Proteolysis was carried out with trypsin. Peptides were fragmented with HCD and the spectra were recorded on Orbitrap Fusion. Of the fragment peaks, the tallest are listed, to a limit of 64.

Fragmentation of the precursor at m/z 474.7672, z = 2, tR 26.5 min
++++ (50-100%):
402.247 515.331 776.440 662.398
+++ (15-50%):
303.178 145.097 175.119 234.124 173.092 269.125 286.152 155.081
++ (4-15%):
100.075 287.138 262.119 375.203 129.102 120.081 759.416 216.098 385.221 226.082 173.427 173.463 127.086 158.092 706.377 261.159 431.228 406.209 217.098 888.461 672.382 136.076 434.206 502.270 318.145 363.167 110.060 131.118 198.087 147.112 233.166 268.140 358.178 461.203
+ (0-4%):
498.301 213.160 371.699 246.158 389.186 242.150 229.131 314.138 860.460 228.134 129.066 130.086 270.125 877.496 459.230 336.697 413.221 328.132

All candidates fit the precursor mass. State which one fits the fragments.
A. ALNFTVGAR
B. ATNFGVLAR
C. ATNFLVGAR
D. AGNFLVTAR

Option C: ATNFLVGAR. Number of matched b and y ions: 5 for A, 9 for B, 11 for C and 4 for D.

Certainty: firm, 99%
What each peak is:
175.119: y1+
246.158: y2+
303.178: y3+
402.247: y4+
515.331: y5+
662.398: y6+
776.440: y7+
877.496: y8+
173.092: b2+
287.138: b3+
434.206: b4+
158.092: y1-NH3+
229.131: y2-NH3+
286.152: y3-NH3+
385.221: y4-NH3+
498.301: y5-NH3+
759.416: y7-NH3+
860.460: y8-NH3+
155.081: b2-H2O+
269.125: b3-H2O+
145.097: a2+
406.209: a4+
129.066: GA internal
198.087: TN-H2O internal
213.160: LV internal
216.098: TN internal
228.134: VGA internal
233.166: FL-CO internal
234.124: NF-CO internal
261.159: FL internal
262.119: NF internal
363.167: TNF internal
375.203: NFL internal
120.081: F immonium